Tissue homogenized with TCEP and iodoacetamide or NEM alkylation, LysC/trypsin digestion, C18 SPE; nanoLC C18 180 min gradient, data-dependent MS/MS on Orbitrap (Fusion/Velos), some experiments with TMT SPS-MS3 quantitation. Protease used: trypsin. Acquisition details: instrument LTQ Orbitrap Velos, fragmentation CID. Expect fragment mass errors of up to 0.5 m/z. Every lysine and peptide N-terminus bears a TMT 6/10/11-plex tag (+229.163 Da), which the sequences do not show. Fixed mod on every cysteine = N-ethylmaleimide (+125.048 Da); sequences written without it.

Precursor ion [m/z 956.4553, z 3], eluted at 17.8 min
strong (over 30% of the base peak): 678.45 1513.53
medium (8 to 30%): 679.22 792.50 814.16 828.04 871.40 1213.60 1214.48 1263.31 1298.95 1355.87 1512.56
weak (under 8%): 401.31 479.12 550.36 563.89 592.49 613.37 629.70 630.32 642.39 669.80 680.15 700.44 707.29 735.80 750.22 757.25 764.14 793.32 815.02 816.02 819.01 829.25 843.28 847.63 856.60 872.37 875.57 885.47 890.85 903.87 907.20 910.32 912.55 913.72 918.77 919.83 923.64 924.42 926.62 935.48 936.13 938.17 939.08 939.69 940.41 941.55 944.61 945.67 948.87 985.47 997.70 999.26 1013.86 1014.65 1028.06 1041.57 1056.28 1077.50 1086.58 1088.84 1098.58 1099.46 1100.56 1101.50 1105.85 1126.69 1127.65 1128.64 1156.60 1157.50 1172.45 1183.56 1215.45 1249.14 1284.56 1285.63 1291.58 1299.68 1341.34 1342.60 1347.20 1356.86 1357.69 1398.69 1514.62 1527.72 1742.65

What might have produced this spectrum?
GRPQSGGSGLGGDGGGGAGGCGGGSGGGVAPR [confident, 99%]

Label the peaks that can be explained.
613.37: y7, 678.45: b13(2+), 792.50: b17(2+), 814.16: y20(2+) or y10, 828.04: b18(2+), 856.60: b19(2+), 871.40: y11 or y22(2+), 1099.46: y12, 1100.56: y28(2+), 1126.69: b10, 1127.65: b10 13C, 1183.56: b11, 1213.60: y14 or b28(2+), 1263.31: b29(2+), 1284.56: y15, 1298.95: b30(2+), 1347.20: b31(2+), 1355.87: b13, 1356.86: b13 13C, 1398.69: y17, 1512.56: y19, 1513.53: y19 13C